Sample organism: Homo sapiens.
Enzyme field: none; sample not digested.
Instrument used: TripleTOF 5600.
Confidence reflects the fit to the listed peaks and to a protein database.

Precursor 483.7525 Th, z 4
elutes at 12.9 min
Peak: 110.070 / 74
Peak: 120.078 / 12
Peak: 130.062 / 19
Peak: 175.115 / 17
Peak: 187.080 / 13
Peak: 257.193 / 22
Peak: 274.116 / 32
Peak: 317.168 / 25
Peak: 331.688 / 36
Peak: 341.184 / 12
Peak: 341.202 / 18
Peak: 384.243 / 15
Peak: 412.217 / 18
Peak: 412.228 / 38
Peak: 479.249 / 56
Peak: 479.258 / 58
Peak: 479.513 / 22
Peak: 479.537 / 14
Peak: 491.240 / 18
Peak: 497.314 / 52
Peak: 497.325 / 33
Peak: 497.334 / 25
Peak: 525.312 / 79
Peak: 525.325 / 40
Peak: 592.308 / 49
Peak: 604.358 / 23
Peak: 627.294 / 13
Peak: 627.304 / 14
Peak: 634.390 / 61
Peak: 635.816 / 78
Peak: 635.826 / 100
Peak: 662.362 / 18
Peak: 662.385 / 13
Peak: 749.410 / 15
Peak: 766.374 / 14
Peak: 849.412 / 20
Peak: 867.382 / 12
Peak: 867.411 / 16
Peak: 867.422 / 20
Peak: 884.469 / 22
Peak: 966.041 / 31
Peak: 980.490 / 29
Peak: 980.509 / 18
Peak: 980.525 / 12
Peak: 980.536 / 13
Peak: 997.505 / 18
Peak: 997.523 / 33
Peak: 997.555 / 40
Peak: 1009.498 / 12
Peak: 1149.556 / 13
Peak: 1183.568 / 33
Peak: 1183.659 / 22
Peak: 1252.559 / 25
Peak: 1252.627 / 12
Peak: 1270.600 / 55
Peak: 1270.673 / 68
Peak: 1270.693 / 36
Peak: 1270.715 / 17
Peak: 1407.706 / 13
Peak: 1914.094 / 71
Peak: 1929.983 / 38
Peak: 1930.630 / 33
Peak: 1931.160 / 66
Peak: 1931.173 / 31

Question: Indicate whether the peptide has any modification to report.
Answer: None.

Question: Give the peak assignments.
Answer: 175.12 -> y1 +R | 627.29 -> y5 | 884.47 -> y7 +TR | 997.52 -> y8 +L | 1183.57 -> y9 +W | 592.31 -> y9^2 | 1270.60 -> y10 +S | 635.83 -> y10^2 | 1407.71 -> y11 +H | 341.20 -> b3 +SPR | 412.23 -> b4 +A | 525.31 -> b5 +I | 662.36 -> b6 +H | 331.69 -> b6^2 | 749.41 -> b7 +S | 766.37 -> y6-NH3 | 867.41 -> y7-NH3 | 980.49 -> y8-NH3 | 1252.63 -> y10-H2O | 627.30 -> y10-NH3^2 | 497.31 -> a5 | 479.25 -> prec-H2O^4 | 479.51 -> prec-NH3^4 | 110.07 -> immonium H

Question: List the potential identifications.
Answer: SPRAIHSWLTRAMYSR
Match confidence: confident
Other contenders: none

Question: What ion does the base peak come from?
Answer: m/z 635.826 = y10^2; the last 10 residues (SWLTRAMYSR), charge 2+.

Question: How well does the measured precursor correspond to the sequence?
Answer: -7.2 ppm, based on a calculated m/z of 483.7560.

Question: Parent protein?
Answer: Proteasome subunit beta type-4 (PSMB4, P28070), residues 129 to 144.